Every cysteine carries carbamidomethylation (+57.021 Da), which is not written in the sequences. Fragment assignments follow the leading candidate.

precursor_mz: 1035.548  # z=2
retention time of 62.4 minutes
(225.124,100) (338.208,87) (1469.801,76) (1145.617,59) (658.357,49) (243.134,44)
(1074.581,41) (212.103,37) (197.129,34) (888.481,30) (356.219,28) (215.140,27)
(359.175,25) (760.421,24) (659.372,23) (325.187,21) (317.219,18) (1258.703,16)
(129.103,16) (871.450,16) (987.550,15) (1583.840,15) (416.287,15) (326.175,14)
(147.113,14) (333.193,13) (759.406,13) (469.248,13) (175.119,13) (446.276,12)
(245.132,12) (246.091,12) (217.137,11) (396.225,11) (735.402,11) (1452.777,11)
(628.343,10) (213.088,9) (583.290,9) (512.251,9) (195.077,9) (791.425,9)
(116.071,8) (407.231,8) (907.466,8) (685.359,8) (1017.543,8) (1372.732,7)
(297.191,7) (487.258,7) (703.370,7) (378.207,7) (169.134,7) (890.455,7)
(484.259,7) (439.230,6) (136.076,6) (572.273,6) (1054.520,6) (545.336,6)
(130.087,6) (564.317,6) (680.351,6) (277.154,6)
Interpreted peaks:
ion	m/z
y1	147.113
y3	317.219
y4	416.287
y6	659.372
y7	760.421
y8	888.481
y9	987.550
y10	1074.581
y11	1145.617
y12	1258.703
y14	1469.801
y14++	735.402
y15	1583.840
b2	243.134
b3	356.219
b4	487.258
y1-H2O	129.103
y1-NH3	130.087
y8-NH3	871.450
y14-NH3	1452.777
b2-H2O	225.124
b3-H2O	338.208
b4-H2O	469.248
b5-H2O	583.290
b6-H2O	680.351
b8-H2O	907.466
a1	116.071
a2	215.140
internal-NP	212.103
internal-LM-CO	217.137
internal-LM	245.132
internal-MN	246.091
internal-PNI	325.187
internal-LMN	359.175
internal-PNIA	396.225
internal-NPNI	439.230
Proposed sequence: (+42.01)-TVLMNPNIASVQTNEVGLK
Probability: 99%
PTMs: acetylation on the N-terminus; Chemical formula: C89H152N24O30S; Matched intensity: 74%; Bonds covered: 14 of 18; Protein's organism: Homo sapiens; Stretches of unproven order: T1-V2, P6-N7, N14-E15, G17-L18

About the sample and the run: Source organism: Homo sapiens. The sample: material: liver tissue; method: LC-MS/MS, Q Exactive HF. Proteolysis: trypsin. Fragment ions were generated by HCD.